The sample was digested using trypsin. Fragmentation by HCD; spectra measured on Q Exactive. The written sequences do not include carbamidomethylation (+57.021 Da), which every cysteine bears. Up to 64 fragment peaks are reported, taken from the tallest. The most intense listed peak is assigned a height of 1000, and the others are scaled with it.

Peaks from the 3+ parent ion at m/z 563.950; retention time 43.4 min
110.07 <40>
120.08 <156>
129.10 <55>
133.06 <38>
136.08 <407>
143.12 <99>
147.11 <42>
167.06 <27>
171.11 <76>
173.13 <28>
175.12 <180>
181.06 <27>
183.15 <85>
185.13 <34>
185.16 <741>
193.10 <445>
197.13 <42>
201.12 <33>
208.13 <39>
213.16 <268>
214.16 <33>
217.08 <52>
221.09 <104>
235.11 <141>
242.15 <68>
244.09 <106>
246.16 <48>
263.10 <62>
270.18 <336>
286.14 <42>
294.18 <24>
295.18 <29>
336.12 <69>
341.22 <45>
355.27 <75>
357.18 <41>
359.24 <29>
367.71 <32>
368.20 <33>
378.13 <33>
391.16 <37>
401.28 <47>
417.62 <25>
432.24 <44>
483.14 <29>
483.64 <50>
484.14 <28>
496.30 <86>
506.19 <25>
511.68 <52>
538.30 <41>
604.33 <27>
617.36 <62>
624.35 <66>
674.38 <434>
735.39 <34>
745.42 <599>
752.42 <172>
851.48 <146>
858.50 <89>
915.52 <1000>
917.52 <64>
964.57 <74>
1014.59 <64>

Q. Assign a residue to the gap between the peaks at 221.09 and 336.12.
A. Delta = 115.03; match: aspartate (D) (residue mass 115.03).

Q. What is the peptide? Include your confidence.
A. GYDFDQLVQQHIAR (near certain)

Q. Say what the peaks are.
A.
- imm H, 110.07
- imm F, 120.08
- imm Y, 136.08
- y(1), 175.12
- a(2), 193.10
- b(2), 221.09
- y(2), 246.16
- b(3), 336.12
- int QLV, 341.22
- int DQL, 357.18
- y(3), 359.24
- y(6)-NH3++, 368.20
- int DFD, 378.13
- int FDQ, 391.16
- y(4), 496.30
- int DFDQ, 506.19
- y(9)-NH3++, 538.30
- y(10)++, 604.33
- y(5), 624.35
- y(12)++, 735.39
- y(6), 752.42
- y(7), 851.48
- y(8), 964.57

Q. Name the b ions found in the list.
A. b2 and b3.

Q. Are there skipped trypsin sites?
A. No site was missed.

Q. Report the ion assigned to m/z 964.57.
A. m/z 964.57 is assigned as y(8), that is, the last 8 residues (LVQQHIAR), charge 1+.